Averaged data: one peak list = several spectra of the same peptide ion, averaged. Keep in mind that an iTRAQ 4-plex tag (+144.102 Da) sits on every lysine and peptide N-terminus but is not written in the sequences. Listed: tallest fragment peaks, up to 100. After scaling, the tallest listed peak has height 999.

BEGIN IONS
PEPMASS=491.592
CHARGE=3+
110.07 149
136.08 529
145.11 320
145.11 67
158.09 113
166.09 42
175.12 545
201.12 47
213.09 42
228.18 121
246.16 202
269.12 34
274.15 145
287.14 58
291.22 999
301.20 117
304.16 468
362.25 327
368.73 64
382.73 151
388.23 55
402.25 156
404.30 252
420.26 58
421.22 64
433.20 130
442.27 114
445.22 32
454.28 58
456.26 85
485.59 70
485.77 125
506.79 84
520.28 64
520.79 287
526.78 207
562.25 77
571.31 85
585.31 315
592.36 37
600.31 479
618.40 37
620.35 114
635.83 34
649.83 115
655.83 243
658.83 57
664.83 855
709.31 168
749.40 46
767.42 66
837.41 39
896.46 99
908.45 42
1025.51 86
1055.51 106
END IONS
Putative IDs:
- EFAKFEEER (99%)
Modified residues: only the fixed ones | Formula: C61[13C]6H101N15[15N]2O20 | Theoretical neutral mass: 1471.7551 Da | Matched intensity: 43% | Residues whose order the peaks leave open: A3-K4
Peak labels: 145.11: tag ion; 158.09: y1-NH3; 175.12: y1; 246.16: a1; 274.15: b1; 287.14: y2-NH3; 304.16: y2; 382.73: b4(2+); 421.22: b2; 433.20: y3; 456.26: b5(2+); 485.59: p-H2O(3+); 520.79: b6(2+); 526.78: y7(2+); 562.25: y4; 585.31: b7(2+); 600.31: y8(2+); 620.35: AKFE internal; 649.83: b8(2+); 709.31: y5

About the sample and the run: Biological source: Plasmodium falciparum. The technique used to fragment the peptides was HCD.